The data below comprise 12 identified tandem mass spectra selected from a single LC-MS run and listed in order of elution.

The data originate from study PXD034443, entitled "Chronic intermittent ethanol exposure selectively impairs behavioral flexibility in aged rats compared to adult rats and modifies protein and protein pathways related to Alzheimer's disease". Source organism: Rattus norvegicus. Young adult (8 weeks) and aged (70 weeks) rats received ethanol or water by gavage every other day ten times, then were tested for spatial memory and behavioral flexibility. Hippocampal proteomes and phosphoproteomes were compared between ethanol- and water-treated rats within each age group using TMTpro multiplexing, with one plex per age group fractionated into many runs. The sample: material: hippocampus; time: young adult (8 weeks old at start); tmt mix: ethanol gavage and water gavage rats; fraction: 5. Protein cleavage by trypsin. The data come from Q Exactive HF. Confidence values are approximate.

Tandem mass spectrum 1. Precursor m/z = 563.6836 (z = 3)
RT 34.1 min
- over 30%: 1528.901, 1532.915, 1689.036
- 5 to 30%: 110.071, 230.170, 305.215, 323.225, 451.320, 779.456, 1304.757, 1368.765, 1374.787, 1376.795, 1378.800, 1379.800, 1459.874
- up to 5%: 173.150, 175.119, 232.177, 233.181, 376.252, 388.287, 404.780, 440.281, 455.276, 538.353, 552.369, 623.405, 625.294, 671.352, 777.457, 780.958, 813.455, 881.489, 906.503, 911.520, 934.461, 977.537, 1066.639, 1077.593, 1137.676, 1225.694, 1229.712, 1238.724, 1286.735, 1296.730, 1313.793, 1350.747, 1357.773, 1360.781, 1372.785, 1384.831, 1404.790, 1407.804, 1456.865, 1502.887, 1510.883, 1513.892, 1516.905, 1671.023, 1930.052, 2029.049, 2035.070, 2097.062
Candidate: (+304.21)-AK(+304.21)EEATK(+304.21) (0.90)
Error: -0.0 ppm | Neutral mass: 1688.029 Da | Stretches of unproven order: none
Ions assigned: tag ion at 305.215, b(1) at 376.252, b(2)²⁺ at 404.780, y(1) at 451.320, y(2) at 552.369, y(3) at 623.405, y(5) at 881.489, b(4) at 1066.639, b(5) at 1137.676, b(6) at 1238.724, y(6) at 1313.793, precursor at 1689.036

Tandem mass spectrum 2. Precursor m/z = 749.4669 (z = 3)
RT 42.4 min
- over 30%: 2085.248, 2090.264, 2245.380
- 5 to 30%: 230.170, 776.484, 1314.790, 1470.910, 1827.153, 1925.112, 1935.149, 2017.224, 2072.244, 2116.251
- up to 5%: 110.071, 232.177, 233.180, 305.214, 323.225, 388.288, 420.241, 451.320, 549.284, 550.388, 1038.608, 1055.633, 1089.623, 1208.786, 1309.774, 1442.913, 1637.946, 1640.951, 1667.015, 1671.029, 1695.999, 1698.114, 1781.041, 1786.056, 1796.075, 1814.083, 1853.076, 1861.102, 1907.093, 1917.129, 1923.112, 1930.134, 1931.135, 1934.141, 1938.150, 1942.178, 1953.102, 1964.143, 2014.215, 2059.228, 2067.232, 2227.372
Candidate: (+304.21)-DEGK(+304.21)K(+304.21)PEVK(+304.21) (0.90)
Error: +0.0 ppm | Source protein: PC4 and SFRS1-interacting protein (Psip1, Q812D1) | Neutral mass: 2245.379 Da | Stretches of unproven order: G3-K4, P6-E7
Ions assigned: tag ion at 305.214, b(1) at 420.241, y(1) at 451.320, b(2) at 549.284, y(2) at 550.388, y(4) at 776.484, b(4) at 1038.608, y(5) at 1208.786, a(5) at 1442.913, b(5) at 1470.910, y(7) at 1698.114, b(8) at 1796.075, y(8) at 1827.153

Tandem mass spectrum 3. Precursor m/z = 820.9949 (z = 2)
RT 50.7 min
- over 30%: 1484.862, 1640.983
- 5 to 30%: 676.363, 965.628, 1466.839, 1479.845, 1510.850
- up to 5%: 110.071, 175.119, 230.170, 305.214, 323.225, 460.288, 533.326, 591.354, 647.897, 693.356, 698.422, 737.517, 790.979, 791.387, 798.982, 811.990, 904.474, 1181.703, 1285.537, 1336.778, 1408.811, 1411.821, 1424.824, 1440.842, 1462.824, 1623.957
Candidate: (+304.21)-K(+304.21)LDSELTAR (0.90)
Error: -0.1 ppm | Neutral mass: 1639.975 Da | Stretches of unproven order: S4-E5
Ions assigned: y(1) at 175.119, tag ion at 305.214, y(4) at 460.288, b(5)²⁺ at 591.354, b(6)²⁺ at 647.897, y(6) at 676.363, b(7)²⁺ at 698.422, b(1) at 737.517, y(7) at 791.387, precursor-H2O²⁺ at 811.990, y(8) at 904.474, b(3) at 965.628, b(5) at 1181.703, precursor at 1640.983

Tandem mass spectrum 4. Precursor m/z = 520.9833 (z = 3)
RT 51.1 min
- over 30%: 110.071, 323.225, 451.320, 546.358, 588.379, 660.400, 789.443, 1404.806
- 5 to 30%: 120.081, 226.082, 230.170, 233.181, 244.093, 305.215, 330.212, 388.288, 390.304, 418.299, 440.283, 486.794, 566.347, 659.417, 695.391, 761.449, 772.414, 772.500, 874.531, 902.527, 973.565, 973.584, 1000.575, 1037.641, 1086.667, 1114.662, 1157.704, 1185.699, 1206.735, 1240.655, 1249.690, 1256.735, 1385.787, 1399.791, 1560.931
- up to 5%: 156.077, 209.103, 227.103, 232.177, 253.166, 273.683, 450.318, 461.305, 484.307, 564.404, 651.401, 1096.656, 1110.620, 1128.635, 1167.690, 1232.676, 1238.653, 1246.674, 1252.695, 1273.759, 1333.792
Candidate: (+304.21)-LQNELAHK(+304.21) (0.99)
Error: -0.0 ppm | Neutral mass: 1559.928 Da | Stretches of unproven order: none
Ions assigned: imm H at 110.071, internal AH at 209.103, internal NE-H2O at 226.082, internal NE at 244.093, tag ion at 305.215, y(3)²⁺ at 330.212, a(1) at 390.304, b(1) at 418.299, y(1) at 451.320, b(2) at 546.358, y(2) at 588.379, y(3) at 659.417, b(3) at 660.400, a(4) at 761.449, b(4)-NH3 at 772.414, y(4) at 772.500, b(4) at 789.443, a(5) at 874.531, b(5) at 902.527, b(6) at 973.565, b(7) at 1110.620, precursor at 1560.931

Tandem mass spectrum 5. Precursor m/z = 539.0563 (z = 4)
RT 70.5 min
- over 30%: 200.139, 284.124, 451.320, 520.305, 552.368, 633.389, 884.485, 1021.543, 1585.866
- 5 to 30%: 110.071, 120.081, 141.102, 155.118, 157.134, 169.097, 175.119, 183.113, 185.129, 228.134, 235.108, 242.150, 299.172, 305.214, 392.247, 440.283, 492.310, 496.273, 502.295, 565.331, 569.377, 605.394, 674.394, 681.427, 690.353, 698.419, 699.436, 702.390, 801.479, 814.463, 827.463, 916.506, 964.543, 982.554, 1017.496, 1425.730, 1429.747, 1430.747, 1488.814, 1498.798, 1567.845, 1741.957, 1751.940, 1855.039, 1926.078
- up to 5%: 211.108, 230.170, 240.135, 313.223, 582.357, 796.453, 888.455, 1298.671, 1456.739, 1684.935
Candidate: (+304.21)-NLALGVPYHGEEPLALR (0.90)
Error: -0.2 ppm | Neutral mass: 2152.196 Da | Stretches of unproven order: N1-Y8, P13-L16
Ions assigned: imm H at 110.071, y(1) at 175.119, tag ion at 305.214, y(5) at 569.377, y(6) at 698.419, b(4)-NH3 at 699.436, y(7) at 827.463, y(8) at 884.485, y(9) at 1021.543

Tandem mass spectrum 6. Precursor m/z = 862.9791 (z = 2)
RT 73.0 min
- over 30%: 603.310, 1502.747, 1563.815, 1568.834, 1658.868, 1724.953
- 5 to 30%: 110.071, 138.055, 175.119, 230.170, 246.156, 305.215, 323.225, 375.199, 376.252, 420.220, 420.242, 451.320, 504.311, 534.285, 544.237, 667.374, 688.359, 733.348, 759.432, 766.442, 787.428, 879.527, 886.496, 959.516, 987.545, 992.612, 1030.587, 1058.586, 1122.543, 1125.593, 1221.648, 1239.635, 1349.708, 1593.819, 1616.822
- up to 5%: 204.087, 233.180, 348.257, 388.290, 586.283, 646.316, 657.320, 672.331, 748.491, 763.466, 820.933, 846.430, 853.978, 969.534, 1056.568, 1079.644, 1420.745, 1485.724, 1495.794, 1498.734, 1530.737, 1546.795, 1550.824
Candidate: (+304.21)-AQYVLISPEASSR (0.90)
Error: +0.4 ppm | Source protein: Phosphatidylinositol-glycan-specific phospholipase D (Gpld1, Q8R2H5) | Neutral mass: 1723.944 Da | Stretches of unproven order: P8-E9, A10-S12
Ions assigned: y(1) at 175.119, tag ion at 305.215, a(1) at 348.257, b(1) at 376.252, y(4) at 420.220, b(2) at 504.311, y(6) at 646.316, b(3) at 667.374, y(7) at 733.348, b(4) at 766.442, y(8) at 846.430, precursor-H2O²⁺ at 853.978, b(5) at 879.527, y(9) at 959.516, b(6) at 992.612, y(10) at 1058.586, b(7) at 1079.644, y(11) at 1221.648, y(12) at 1349.708, precursor at 1724.953

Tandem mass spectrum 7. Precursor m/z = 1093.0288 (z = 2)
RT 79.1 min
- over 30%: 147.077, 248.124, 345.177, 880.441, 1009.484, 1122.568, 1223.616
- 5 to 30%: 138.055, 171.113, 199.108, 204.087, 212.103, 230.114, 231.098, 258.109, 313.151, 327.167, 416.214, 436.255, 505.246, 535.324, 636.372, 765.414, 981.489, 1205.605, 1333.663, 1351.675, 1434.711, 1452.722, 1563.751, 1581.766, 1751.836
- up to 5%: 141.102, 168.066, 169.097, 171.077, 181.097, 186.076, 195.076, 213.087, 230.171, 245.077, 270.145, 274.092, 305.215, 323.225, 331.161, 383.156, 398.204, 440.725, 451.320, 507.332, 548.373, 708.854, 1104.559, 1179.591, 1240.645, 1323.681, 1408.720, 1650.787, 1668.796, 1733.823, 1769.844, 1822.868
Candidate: (+304.21)-MVTEDEITQTESTAPTQ (0.99)
Error: +0.1 ppm | Source protein: Large ribosomal subunit protein mL39 (Mrpl39, A6JL56) | Neutral mass: 2184.043 Da | Stretches of unproven order: none
Ions assigned: internal AP-CO at 141.102, y(1) at 147.077, internal AP at 169.097, internal PT-CO at 171.113, internal PT-H2O at 181.097, internal PT at 199.108, y(2)-H2O at 230.114, y(2)-NH3 at 231.098, internal ED at 245.077, y(2) at 248.124, internal TAP at 270.145, tag ion at 305.215, internal TQT-H2O at 313.151, y(3)-H2O at 327.167, internal TQT at 331.161, y(3) at 345.177, y(4)-H2O at 398.204, y(4) at 416.214, b(1) at 436.255, a(2) at 507.332, b(2) at 535.324, b(3) at 636.372, b(4) at 765.414, b(5) at 880.441, a(6) at 981.489, b(6) at 1009.484, b(7)-H2O at 1104.559, b(7) at 1122.568, b(8)-H2O at 1205.605, b(8) at 1223.616, a(9) at 1323.681, b(9)-H2O at 1333.663, b(9) at 1351.675, b(10)-H2O at 1434.711, b(10) at 1452.722, b(11)-H2O at 1563.751, b(11) at 1581.766, b(12)-H2O at 1650.787, b(12) at 1668.796, b(13)-H2O at 1751.836, b(13) at 1769.844, b(14)-H2O at 1822.868

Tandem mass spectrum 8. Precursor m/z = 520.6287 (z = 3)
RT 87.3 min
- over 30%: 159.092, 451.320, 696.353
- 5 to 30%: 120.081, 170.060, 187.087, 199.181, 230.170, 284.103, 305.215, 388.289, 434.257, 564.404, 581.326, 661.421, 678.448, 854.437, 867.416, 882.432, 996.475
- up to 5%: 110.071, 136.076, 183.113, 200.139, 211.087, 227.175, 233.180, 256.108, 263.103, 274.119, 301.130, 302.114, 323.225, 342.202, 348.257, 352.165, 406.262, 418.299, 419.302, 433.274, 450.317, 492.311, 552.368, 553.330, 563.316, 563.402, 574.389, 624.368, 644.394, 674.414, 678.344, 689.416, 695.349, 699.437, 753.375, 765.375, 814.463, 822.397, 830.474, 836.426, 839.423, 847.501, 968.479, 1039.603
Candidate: (+304.21)-EFDWNLK(+304.21) (0.99)
Error: +0.1 ppm | Source protein: YTH domain-containing family protein (Ythdf1, F7F2Q6) | Neutral mass: 1558.864 Da | Stretches of unproven order: none
Ions assigned: imm F at 120.081, imm W at 159.092, internal FD at 263.103, internal DW-CO at 274.119, internal WN at 301.130, internal DW at 302.114, tag ion at 305.215, a(1) at 406.262, b(1) at 434.257, y(1) at 451.320, a(2) at 553.330, b(2)-H2O at 563.316, y(2) at 564.404, b(2) at 581.326, y(3)-NH3 at 661.421, b(3)-H2O at 678.344, y(3) at 678.448, b(3) at 696.353, y(4)-NH3 at 847.501, a(4) at 854.437, b(4) at 882.432, a(5) at 968.479, b(5) at 996.475

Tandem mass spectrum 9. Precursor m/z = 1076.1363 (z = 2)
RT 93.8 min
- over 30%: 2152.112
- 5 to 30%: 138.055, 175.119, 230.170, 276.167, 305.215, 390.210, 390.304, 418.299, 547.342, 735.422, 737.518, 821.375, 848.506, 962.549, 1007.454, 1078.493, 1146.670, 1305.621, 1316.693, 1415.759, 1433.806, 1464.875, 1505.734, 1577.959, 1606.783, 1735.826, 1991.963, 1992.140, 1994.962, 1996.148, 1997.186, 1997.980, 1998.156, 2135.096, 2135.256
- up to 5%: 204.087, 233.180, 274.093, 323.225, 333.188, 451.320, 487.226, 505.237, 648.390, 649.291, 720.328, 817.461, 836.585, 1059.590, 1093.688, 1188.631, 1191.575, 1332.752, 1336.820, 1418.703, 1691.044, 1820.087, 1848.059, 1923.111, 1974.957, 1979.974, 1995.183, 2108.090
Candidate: (+304.21)-K(+304.21)VQELEQLIESAR (0.90)
Error: +1.1 ppm | Neutral mass: 2150.258 Da | Stretches of unproven order: Q3-E4, L5-E10, S11-A12
Ions assigned: y(1) at 175.119, tag ion at 305.215, y(3) at 333.188, b(1) at 737.518, b(2) at 836.585, b(4) at 1093.688

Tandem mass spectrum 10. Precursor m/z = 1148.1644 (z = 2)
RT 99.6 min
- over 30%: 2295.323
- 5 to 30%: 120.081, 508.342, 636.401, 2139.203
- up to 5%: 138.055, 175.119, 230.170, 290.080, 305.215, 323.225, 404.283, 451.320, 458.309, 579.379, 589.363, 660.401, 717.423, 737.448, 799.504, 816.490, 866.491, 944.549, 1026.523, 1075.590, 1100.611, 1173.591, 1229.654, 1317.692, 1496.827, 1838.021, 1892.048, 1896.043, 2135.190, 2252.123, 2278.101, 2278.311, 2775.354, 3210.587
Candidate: (+304.21)-VTK(+304.21)EEWDVIEGLIR (0.90)
Error: +0.5 ppm | Source protein: 2,4-dienoyl-CoA reductase [(3E)-enoyl-CoA-producing], mitochondrial (Decr1, Q64591) | Neutral mass: 2294.314 Da | Stretches of unproven order: T2-E4, W6-D7, V8-E10, G11-I13
Ions assigned: y(1) at 175.119, tag ion at 305.215, b(1) at 404.283, y(4) at 458.309, y(7) at 799.504, y(9) at 1100.611, y(10) at 1229.654, b(7) at 1496.827, b(10) at 1838.021, y(13) at 1892.048, precursor at 2295.323

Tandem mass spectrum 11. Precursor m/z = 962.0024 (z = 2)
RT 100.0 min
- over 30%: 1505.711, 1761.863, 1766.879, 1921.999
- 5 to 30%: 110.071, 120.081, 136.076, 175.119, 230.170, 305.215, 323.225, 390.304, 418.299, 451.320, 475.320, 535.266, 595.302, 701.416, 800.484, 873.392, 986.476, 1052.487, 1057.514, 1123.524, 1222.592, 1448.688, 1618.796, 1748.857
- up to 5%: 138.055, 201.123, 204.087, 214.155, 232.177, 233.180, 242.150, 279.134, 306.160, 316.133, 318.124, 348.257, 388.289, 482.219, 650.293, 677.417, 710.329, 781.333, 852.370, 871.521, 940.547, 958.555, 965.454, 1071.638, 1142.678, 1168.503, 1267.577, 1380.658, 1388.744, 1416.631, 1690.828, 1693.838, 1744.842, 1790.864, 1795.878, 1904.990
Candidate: (+304.21)-LGPEVASLAMDSLC(+57.02)R (0.99)
Error: -1.2 ppm | Source protein: Amine oxidase (Ppox, D3ZVN7) | Neutral mass: 1921.990 Da | Stretches of unproven order: P3-E4, S12-C14
Ions assigned: y(1) at 175.119, tag ion at 305.215, y(2)-NH3 at 318.124, a(1) at 390.304, b(1) at 418.299, b(2) at 475.320, y(4) at 535.266, y(5) at 650.293, b(4) at 701.416, y(6) at 781.333, b(5) at 800.484, y(7) at 852.370, b(6) at 871.521, b(7)-H2O at 940.547, b(7) at 958.555, y(8) at 965.454, y(9) at 1052.487, b(8) at 1071.638, y(10) at 1123.524, b(9) at 1142.678, y(11) at 1222.592, b(11) at 1388.744, y(13) at 1448.688, y(14) at 1505.711

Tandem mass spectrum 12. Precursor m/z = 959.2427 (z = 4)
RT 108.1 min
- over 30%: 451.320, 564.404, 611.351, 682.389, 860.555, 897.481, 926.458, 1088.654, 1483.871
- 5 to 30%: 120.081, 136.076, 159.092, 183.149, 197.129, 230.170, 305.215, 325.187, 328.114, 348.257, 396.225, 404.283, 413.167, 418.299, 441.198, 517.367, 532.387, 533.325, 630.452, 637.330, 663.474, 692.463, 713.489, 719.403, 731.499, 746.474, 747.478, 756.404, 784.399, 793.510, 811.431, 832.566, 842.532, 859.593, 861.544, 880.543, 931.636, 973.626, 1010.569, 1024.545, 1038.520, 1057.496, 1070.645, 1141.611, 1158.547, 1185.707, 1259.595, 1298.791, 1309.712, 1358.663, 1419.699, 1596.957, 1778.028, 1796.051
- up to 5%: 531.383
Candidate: (+304.21)-VIITEIDPINALQAAMEGYEVTTMDEAC(+57.02)K(+304.21) (0.99)
Error: -0.4 ppm | Source protein: Adenosylhomocysteinase (Ahcy, P10760) | Neutral mass: 3832.942 Da | Stretches of unproven order: E5-I6, N10-A11, Q13-A14, A15-E20
Ions assigned: imm Y at 136.076, tag ion at 305.215, internal PIN at 325.187, internal PINA at 396.225, b(1) at 404.283, y(1) at 451.320, b(2) at 517.367, y(2) at 611.351, b(3) at 630.452, y(3) at 682.389, b(4)-H2O at 713.489, b(4) at 731.499, y(4) at 811.431, b(5)-H2O at 842.532, y(5) at 926.458, b(6) at 973.626, y(6) at 1057.496, b(7)-H2O at 1070.645, b(7) at 1088.654, y(7) at 1158.547, b(8) at 1185.707, y(8) at 1259.595, b(9) at 1298.791, y(9) at 1358.663, b(11) at 1483.871, b(12) at 1596.957, b(14)-H2O at 1778.028, b(14) at 1796.051